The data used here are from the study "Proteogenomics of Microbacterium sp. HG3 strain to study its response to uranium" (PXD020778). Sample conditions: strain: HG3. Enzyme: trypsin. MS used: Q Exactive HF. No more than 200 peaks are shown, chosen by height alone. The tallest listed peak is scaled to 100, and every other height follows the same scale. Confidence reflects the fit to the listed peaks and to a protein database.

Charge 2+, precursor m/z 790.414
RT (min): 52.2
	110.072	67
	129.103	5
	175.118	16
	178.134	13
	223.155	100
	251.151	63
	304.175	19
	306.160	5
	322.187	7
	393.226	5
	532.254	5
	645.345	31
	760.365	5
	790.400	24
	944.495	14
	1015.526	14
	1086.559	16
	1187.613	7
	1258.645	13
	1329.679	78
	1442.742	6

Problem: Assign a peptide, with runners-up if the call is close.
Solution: HIAATAAAIDLPEMR
Confidence in the match: 0.99

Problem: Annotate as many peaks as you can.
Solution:
m/z 175.118: y1+
m/z 306.160: y2+
m/z 532.254: y4+
m/z 645.345: y5+
m/z 760.365: y6+
m/z 944.495: y8+
m/z 1015.526: y9+
m/z 1086.559: y10+
m/z 1187.613: y11+
m/z 1258.645: y12+
m/z 1329.679: y13+
m/z 1442.742: y14+
m/z 251.151: b2+
m/z 322.187: b3+
m/z 393.226: b4+
m/z 304.175: b3-H2O+
m/z 223.155: a2+
m/z 110.072: H immonium